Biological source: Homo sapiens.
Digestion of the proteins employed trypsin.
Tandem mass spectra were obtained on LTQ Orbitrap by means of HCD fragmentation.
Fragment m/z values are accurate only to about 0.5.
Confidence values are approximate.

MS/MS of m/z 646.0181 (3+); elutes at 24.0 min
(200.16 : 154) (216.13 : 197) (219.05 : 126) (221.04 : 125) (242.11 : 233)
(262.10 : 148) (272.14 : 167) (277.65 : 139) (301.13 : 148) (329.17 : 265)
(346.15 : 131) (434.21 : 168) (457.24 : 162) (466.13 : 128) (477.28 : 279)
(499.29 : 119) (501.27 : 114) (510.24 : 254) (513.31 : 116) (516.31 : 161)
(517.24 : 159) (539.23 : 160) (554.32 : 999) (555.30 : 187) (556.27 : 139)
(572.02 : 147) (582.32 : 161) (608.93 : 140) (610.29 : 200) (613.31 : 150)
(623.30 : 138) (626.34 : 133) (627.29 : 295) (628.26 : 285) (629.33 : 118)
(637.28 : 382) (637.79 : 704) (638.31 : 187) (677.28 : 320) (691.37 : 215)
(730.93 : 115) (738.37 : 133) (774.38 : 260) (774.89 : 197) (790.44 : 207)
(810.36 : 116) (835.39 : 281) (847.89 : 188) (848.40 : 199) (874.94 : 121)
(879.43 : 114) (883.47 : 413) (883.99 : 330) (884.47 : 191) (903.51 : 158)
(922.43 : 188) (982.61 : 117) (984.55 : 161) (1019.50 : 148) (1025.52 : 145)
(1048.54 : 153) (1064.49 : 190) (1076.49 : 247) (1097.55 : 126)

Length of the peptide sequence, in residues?
18 amino acid residues.

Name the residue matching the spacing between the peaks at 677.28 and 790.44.
It works out to 113.16, which fits leucine or isoleucine (L/I) (residue mass 113.08).

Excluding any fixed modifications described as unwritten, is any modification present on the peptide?
None to report.

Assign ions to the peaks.
262.10 -> y_2+ +DK | 477.28 -> y_4+ +SK | 677.28 -> y_6+ +TV | 790.44 -> y_7+ +I | 903.51 -> y_8+ +L | 516.31 -> y_9++ +K | 608.93 -> y_11++ +GQ | 847.89 -> y_15++ | 883.47 -> y_16++ +A | 242.11 -> b_3+ +AVA | 774.38 -> y_14++ or b_15++

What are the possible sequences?
AVAFSEDGQKLITVSKDK
Confidence: 99%
Could also be: none found